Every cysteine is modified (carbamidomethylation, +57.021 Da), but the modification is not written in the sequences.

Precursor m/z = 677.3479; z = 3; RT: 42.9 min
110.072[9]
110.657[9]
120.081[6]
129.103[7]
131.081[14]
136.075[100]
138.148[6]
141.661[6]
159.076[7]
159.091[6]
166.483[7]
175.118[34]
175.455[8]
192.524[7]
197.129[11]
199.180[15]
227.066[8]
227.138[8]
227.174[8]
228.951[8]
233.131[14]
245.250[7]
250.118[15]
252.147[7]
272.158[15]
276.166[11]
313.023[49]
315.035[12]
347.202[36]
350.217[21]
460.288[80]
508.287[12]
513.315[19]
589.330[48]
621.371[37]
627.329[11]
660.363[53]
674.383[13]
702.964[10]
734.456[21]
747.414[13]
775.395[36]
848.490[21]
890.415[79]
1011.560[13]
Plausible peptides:
1) SAIVHLINYQDDAELATR picked at isotope +1, strong, 90%
Mods: none | Elemental formula: C88H141N25O30 | Calculated monoisotopic mass: 2028.0276 Da | Bonds covered: 15 of 17 | Protein match: Junction plakoglobin (JUP, P14923) | Precursor neutral mass: 2029.022 Da (M+1 peak) | Residues the ladder does not order: S1-A2, V4-H5
Peak identities:
ion	m/z
y1	175.118
y2	276.166
y3	347.202
y4	460.288
y5	589.330
y6	660.363
y7	775.395
y8	890.415
b2	159.076
b3	272.158
b5	508.287
b6	621.371
b7	734.456
b8	848.490
b9	1011.560
a2	131.081
internal LI-28	199.180
internal LI	227.174
internal IVH	350.217
immonium H	110.072
immonium Y	136.075

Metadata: This one is from Homo sapiens. Peptides were generated by digestion with trypsin. Method used for fragmentation: HCD.